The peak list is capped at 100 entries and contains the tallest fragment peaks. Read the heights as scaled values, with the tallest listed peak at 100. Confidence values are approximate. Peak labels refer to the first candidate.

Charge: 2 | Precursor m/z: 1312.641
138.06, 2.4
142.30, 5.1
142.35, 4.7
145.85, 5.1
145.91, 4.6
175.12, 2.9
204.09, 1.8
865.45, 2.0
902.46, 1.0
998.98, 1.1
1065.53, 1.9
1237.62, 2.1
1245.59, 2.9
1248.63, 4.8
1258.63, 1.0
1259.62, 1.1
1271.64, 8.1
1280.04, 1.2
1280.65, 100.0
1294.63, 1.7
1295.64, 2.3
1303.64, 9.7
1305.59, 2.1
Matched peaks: 175.12 (y_1 +R) | 865.45 (y_7) | 1065.53 (y_9 +AE) | 998.98 (y_16++) | 1305.59 (y_11-H2O) | 1303.64 (parent-H2O++)
Best candidate: EKLQEEM(ox)LQREEAENTLQSFR [low, 60%]

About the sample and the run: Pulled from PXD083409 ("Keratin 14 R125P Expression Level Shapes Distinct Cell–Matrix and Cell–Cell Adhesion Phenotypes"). Sample species: Homo sapiens. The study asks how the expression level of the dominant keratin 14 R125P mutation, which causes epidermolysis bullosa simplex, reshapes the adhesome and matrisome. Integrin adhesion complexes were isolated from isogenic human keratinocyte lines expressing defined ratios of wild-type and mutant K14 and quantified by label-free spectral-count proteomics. Recorded for this sample: material: integrin adhesion complexes from keratinocytes; time: 72 h culture; extract: DTBP-crosslinked integrin adhesion complex isolation, in-gel trypsin digestion. The sample was digested using trypsin. Spectra from Q Exactive HF.